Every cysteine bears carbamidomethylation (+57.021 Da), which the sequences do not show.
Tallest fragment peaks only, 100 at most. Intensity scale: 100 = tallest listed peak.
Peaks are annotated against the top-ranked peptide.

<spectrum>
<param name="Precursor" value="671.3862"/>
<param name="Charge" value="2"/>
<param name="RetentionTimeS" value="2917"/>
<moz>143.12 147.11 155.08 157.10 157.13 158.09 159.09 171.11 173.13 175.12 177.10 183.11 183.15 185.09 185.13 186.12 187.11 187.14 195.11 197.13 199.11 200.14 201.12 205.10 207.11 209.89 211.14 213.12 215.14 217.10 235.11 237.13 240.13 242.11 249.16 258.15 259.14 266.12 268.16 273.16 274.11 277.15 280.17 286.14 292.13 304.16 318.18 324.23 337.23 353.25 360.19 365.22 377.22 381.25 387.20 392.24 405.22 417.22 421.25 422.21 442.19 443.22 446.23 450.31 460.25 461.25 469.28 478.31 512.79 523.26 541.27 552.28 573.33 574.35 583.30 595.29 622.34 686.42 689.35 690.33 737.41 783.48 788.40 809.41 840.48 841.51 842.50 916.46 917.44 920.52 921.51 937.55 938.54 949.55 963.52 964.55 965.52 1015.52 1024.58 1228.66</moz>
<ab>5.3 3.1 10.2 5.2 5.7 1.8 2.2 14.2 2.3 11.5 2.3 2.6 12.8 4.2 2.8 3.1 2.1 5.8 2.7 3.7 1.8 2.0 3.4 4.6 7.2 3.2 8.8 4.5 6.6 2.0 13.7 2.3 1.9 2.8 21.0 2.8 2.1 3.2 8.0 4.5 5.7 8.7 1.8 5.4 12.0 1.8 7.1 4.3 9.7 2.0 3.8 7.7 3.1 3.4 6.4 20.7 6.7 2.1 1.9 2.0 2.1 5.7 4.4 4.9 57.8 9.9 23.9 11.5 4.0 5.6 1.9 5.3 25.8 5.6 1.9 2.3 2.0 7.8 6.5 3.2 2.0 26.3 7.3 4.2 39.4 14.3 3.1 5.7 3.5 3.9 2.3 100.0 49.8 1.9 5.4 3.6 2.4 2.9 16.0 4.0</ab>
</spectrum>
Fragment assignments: a2 at 143.12; PG internal at 155.08; SP-CO internal at 157.10; y1-NH3 at 158.09; b2 at 171.11; y1 at 175.12; GF-CO internal at 177.10; PI-CO internal at 183.15; SP internal at 185.09; GF internal at 205.10; FS-CO internal at 207.11; PI internal at 211.14; FS-H2O internal at 217.10; FS internal at 235.11; y2-NH3 at 259.14; PST internal at 286.14; b3 at 318.18; a4 at 377.22; b4-H2O at 387.20; y7++ at 392.24; b4 at 405.22; y4-NH3 at 443.22; y4 at 460.25; y9++ at 469.28; y10++ at 512.79; b6-H2O at 541.27; y5 at 573.33; y6 at 686.42; y7 at 783.48; y8 at 840.48; y9-NH3 at 920.52; y9 at 937.55; y10 at 1024.58; y12 at 1228.66
Candidate: LGFSPGPILPSTR, 90%
Mods: none; Backbone bonds with an ion: 10 of 12; Source protein: LEM domain-containing protein 1 (LEMD1, Q68G75)

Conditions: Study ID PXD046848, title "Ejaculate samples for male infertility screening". This one is from Homo sapiens. The study compares the proteome of whole ejaculate with the proteomes of seminal plasma and spermatozoa separated from the same ejaculate. The aim is to judge whether ejaculate can serve as a simple specimen for protein markers of male fertility. Semen came from three healthy normozoospermic fertile donors; each fraction was measured by label-free shotgun proteomics with technical replicate injections. enzyme=trypsin. The instrument was Q Exactive HF.